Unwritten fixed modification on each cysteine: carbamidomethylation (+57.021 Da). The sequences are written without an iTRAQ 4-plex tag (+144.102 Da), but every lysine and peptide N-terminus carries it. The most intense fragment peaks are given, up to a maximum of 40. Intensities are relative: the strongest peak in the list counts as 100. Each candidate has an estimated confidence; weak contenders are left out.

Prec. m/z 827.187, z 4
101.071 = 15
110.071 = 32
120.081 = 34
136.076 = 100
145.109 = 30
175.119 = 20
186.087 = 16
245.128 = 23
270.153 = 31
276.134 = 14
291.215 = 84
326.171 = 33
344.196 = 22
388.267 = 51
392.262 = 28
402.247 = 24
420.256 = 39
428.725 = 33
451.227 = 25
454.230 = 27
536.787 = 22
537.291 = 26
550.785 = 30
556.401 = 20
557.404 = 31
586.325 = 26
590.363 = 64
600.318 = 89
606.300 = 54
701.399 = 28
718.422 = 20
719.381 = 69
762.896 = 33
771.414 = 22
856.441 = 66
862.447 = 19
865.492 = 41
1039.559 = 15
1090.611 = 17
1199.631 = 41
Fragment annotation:
| m/z | ion |
|---|---|
| 291.22 | y1 |
| 420.26 | y2 |
| 590.36 | y4 |
| 718.42 | y5 |
| 865.49 | y6 |
| 606.30 | b4 |
| 719.38 | b5 |
| 856.44 | b6 |
| 428.73 | b6²⁺ |
| 550.79 | b8²⁺ |
| 1199.63 | b9 |
| 600.32 | b9²⁺ |
| 762.90 | b12²⁺ |
| 862.45 | b14²⁺ |
| 402.25 | y2-H2O |
| 701.40 | y5-NH3 |
| 186.09 | int(AN) |
| 245.13 | int(PF) |
| 276.13 | int(FQ) |
| 326.17 | int(PLD) |
| 344.20 | int(PFV) |
| 454.23 | int(PLDQ) |
| 101.07 | immonium Q |
| 110.07 | immonium H |
| 120.08 | immonium F |
| 136.08 | immonium Y |
| 145.11 | cleaved tag |
Best hit: EFANIHPFVPLDQAQGYQQLFQGLEK
Confidence in the match: strong, 90%
Other possibilities: none
Calculated monoisotopic mass: 3304.7124 Da; Cleavages seen: 12 of 25; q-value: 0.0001; Protein match: Glycine dehydrogenase (decarboxylating), mitochondrial (Gldc, Q91W43); Species: Mus musculus; Measured neutral mass: 3304.719 Da; Order taken from the database: E1-N4, P7-F8, P10-D12, Q13-A14, Q15-L20, G23-L24

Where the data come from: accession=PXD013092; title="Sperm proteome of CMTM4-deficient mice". The sample is from Mus musculus. Conditions of this sample: material: sperm; itraq mix: Cmtm4 knockout and wild type. Protein cleavage by trypsin. The mass spectrometer was Q Exactive.